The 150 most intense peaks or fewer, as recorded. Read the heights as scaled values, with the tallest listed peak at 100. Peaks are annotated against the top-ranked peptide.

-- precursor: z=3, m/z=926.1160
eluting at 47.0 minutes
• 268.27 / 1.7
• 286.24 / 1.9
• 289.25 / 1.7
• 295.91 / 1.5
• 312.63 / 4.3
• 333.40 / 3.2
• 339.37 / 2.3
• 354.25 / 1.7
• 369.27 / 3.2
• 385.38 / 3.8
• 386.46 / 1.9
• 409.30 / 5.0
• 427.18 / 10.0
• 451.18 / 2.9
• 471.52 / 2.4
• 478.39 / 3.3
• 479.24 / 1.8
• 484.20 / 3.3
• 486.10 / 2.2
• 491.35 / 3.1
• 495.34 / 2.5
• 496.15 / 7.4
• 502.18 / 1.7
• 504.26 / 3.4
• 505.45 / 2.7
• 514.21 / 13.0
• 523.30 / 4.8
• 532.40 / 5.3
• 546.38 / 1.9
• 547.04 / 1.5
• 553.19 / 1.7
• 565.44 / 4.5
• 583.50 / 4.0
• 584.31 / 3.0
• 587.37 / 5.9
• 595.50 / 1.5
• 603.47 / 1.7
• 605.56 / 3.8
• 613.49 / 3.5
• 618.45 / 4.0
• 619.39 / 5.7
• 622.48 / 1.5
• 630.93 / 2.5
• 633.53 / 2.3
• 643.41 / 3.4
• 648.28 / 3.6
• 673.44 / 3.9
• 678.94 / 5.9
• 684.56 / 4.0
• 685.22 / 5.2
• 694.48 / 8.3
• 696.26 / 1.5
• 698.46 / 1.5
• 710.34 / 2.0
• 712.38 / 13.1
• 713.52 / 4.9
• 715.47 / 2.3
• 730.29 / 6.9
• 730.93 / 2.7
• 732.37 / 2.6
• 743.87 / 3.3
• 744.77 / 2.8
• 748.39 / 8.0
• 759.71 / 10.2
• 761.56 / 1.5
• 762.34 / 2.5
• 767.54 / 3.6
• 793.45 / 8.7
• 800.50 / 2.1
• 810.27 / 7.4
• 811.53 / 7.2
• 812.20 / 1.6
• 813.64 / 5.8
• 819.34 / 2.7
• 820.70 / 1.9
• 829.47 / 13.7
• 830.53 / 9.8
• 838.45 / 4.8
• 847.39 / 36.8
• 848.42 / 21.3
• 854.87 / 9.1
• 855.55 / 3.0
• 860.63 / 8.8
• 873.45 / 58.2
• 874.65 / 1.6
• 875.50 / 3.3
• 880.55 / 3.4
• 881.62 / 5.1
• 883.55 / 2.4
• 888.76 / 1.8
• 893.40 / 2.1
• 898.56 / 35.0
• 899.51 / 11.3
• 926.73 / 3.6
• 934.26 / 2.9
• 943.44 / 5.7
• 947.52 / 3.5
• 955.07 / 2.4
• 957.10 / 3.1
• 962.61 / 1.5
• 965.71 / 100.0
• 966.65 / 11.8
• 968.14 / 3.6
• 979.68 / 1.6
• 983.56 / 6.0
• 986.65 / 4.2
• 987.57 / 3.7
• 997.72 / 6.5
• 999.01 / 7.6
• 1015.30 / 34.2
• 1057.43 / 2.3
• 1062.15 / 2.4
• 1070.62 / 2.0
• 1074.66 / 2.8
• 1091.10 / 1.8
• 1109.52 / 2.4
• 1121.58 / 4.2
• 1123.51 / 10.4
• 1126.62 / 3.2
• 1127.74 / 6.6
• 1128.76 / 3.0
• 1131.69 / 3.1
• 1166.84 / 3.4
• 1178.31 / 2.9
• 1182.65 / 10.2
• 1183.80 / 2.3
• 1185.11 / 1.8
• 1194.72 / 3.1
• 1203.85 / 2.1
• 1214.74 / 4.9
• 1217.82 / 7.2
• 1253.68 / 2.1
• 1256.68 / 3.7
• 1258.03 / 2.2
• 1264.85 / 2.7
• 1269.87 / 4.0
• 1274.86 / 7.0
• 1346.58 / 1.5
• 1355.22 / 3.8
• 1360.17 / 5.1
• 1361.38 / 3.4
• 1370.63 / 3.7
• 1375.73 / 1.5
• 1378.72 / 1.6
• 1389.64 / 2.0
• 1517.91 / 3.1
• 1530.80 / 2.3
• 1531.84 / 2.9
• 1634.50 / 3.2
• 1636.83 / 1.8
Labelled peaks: 618.45 y6, 986.65 y9, 1182.65 y11, 1370.63 y13, 1517.91 y14, 759.71 y14(2+), 860.63 y16(2+), 965.71 y18(2+), 1015.30 y19(2+), 1123.51 y21(2+), 532.40 b5, 619.39 b6, 748.39 b7, 847.39 b8, 1057.43 b10, 427.18 b4-H2O, 514.21 b5-H2O, 829.47 b8-H2O, 848.42 b8 isotope, 1183.80 y11 isotope
Leading candidate: EVDTSSEVPITTM(ox)TSPVSSH(cam)ITATGR - 70%
Neutral mass: 2775.326 Da

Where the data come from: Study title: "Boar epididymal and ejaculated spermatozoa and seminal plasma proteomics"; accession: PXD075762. The biological material was derived from Sus scrofa domesticus. The digestion used trypsin. Precursors were fragmented using CID; instrument: LTQ Orbitrap Velos. MS2 resolution: low (0.5 m/z tolerance).